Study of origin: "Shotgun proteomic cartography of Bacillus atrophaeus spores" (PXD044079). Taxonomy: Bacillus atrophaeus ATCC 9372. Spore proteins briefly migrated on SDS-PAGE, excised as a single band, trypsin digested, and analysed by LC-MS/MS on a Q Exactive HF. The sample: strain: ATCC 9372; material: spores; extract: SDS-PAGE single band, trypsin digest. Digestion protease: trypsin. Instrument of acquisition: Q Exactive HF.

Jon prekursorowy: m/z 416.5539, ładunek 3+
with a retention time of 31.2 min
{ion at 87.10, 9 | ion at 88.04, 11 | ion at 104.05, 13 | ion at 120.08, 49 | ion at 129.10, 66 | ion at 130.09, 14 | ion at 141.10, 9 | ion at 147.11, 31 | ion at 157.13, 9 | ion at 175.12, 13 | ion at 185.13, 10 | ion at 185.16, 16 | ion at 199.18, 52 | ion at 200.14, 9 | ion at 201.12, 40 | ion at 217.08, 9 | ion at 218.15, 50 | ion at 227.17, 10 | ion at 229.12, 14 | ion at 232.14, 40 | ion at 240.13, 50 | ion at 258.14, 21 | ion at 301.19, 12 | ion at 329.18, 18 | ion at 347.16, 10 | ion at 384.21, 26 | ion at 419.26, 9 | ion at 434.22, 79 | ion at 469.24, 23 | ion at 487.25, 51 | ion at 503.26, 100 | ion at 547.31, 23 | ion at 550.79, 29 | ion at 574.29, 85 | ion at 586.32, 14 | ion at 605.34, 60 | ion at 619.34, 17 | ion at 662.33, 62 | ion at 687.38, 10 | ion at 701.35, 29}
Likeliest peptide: KTAEGVDLSEAK
Estimated confidence: 0.99
Modified residues: none; Chemical formula: C52H90N14O21; Precursor mass error: -0.5 ppm; Intensity explained: 44%; Bonds covered: 7 of 11; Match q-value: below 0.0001; Organism: Bacillus atrophaeus; Order taken from the database: K1-A3, E4-G5, S9-E10
Peaks accounted for:
147.11: y1
218.15: y2
434.22: y4
547.31: y5
662.33: y6
301.19: b3
487.25: b5
586.32: b6
701.35: b7
129.10: y1-H2O
130.09: y1-NH3
200.14: y2-H2O
201.12: y2-NH3
329.18: y3-H2O
469.24: b5-H2O
88.04: imm D
Probable second peptide in the scan: GSLAGVDGR [z=2] - y1 175.12, y2 232.14, b3 258.14, y3 347.16, y5 503.26, y6 574.29, y7 687.38